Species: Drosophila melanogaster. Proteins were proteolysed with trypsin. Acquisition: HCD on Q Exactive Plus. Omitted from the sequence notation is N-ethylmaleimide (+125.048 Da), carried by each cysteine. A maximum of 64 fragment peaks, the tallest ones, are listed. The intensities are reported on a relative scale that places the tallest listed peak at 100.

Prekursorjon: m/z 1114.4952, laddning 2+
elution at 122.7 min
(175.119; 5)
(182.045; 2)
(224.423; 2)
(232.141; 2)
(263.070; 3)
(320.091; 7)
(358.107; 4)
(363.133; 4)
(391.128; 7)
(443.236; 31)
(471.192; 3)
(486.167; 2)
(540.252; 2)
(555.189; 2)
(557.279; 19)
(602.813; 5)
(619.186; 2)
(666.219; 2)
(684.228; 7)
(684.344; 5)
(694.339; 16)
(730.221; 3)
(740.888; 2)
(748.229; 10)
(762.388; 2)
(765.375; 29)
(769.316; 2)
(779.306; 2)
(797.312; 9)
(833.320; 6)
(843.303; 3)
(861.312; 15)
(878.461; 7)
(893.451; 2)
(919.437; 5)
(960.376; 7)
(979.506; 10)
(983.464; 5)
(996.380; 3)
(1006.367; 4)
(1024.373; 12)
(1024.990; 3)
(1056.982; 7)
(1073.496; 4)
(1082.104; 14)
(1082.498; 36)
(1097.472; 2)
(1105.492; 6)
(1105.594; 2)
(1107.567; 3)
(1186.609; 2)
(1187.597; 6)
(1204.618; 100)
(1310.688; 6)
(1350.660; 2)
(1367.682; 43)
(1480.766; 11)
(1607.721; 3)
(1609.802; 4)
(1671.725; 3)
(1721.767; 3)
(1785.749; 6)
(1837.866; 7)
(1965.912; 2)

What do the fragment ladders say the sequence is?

The neutral mass is 2226.976 Da for the 2+ precursor at m/z 1114.4952.

Stepping through the y ions from the C-terminus, beginning from water plus a proton (19.018):
y1 175.119: +156.101 = R
y2 232.141: +57.022 = G
y4 443.236: +211.095 = a gap (could be N + P, in either order)
y5 557.279: +114.043 = N
y6 694.339: +137.060 = H
y7 765.375: +71.036 = A
y8 878.461: +113.086 = L/I
y9 979.506: +101.045 = T
y10 1107.567: +128.061 = Q
y11 1204.618: +97.051 = P
y12 1367.682: +163.064 = Y
y13 1480.766: +113.084 = L/I
y14 1609.802: +129.036 = E
y15 1837.866: +228.064 = C(+125.05)
y ion 1965.912: +128.046 = a gap (could be Q, or A + G, in either order)
How far from the last y ion to MH+? 262.07 = a gap (could be D + M(+15.99), or M + M, in either order)

We read the b series from the N-terminus, starting from a proton (1.007):
b2 263.070: +262.063 = a gap (could be D + M(+15.99), or M + M, in either order)
b3 320.091: +57.021 = G
b4 391.128: +71.037 = A
b5 619.186: +228.058 = C(+125.05)
b6 748.229: +129.043 = E
b7 861.312: +113.083 = L/I
b8 1024.373: +163.061 = Y
b ion 1671.725: +647.352 = a stretch of undetermined residues
b ion 1785.749: +114.024 = N

Combined: <262.063>GACELYPQTLAHN<211.095>GR. These steps give only the mass of each gap. I and L are not distinguished.

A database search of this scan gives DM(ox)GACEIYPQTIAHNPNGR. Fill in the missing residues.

DM(ox) accounts for the 262.063 gap (calc. 262.062).
PN accounts for the 211.095 gap (calc. 211.096).
The whole peptide comes to 2226.979 Da, against 2226.976 measured.

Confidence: 0.99
Fragment annotation:
| m/z | ion |
|---|---|
| 175.119 | y1 +R |
| 232.141 | y2 +G |
| 443.236 | y4 +PN |
| 557.279 | y5 +N |
| 694.339 | y6 +H |
| 765.375 | y7 +A |
| 878.461 | y8 +I |
| 979.506 | y9 +T |
| 1107.567 | y10 +Q |
| 1204.618 | y11 +P |
| 602.813 | y11^2 |
| 1367.682 | y12 +Y |
| 684.344 | y12^2 |
| 1480.766 | y13 +I |
| 740.888 | y13^2 |
| 1609.802 | y14 +E |
| 1837.866 | y15 +C |
| 919.437 | y15^2 |
| 1965.912 | y17 +GA |
| 983.464 | y17^2 |
| 1056.982 | y18^2 +M(ox) |
| 263.070 | b2 +DM(ox) |
| 320.091 | b3 +G |
| 391.128 | b4 +A |
| 619.186 | b5 +C |
| 748.229 | b6 +E |
| 861.312 | b7 +I |
| 1024.373 | b8 +Y |
| 1671.725 | b14 |
| 1785.749 | b15 +N |
| 540.252 | y5-17 |
| 1186.609 | y11-18 |
| 1187.597 | y11-17 |
| 1350.660 | y12-17 |
| 1024.990 | y18-64^2 |
| 555.189 | b5-64 |
| 684.228 | b6-64 |
| 730.221 | b6-18 |
| 797.312 | b7-64 |
| 843.303 | b7-18 |
| 960.376 | b8-64 |
| 1006.367 | b8-18 |
| 1607.721 | b14-64 |
| 1721.767 | b15-64 |
| 363.133 | a4 |
| 833.320 | a7 |
| 996.380 | a8 |
| 1082.498 | parent-64^2 |
| 1105.492 | parent-18^2 |
| 358.107 | internal-CE |
| 471.192 | internal-CEI |
| 486.167 | internal-GACE |